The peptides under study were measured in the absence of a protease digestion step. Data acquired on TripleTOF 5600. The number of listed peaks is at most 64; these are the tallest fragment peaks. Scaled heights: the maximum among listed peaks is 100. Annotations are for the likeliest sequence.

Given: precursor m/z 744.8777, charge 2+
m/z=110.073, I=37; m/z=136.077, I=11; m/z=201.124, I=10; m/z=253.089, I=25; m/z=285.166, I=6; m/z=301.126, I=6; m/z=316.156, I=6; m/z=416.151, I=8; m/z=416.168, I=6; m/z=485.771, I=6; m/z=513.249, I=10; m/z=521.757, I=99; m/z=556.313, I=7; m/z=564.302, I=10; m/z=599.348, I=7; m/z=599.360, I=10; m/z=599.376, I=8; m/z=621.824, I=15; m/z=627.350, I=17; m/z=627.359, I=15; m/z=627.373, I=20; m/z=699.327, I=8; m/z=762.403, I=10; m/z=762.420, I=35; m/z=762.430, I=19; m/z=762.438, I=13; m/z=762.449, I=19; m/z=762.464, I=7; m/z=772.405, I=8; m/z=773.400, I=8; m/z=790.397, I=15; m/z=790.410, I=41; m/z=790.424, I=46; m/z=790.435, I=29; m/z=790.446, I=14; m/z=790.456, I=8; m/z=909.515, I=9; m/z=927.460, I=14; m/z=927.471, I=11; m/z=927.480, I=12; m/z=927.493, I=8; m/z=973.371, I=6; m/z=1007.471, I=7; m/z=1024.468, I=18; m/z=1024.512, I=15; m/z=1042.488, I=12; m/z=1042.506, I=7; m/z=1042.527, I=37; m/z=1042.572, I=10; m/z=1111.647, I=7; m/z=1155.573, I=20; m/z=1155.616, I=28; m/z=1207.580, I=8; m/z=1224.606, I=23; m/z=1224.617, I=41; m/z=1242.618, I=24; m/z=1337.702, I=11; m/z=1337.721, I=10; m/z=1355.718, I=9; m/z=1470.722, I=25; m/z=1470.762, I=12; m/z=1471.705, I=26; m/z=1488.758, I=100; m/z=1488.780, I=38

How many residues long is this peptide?
Number of residues: 13.

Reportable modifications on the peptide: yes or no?
No reportable modification.

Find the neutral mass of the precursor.
First m/z − 1.00728, then × 2: 1487.741 Da.

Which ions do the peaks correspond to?
699.327 = y6, 285.166 = b2, 556.313 = b5, 627.359 = b6, 790.424 = b7, 927.480 = b8, 1042.506 = b9, 521.757 = b9²⁺, 1155.573 = b10, 1242.618 = b11, 621.824 = b11²⁺, 1355.718 = b12, 316.156 = y3-H2O, 772.405 = b7-H2O, 773.400 = b7-NH3, 1024.512 = b9-H2O, 513.249 = b9-NH3²⁺, 1224.617 = b11-H2O, 1337.702 = b12-H2O, 599.360 = a6, 762.430 = a7, 110.073 = imm. H, 136.077 = imm. Y

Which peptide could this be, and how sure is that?
QRGLTAYHDISLD
How sure: very strong

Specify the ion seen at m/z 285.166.
The signal at m/z 285.166 is annotated b2: the first 2 residues (QR), charge 1+.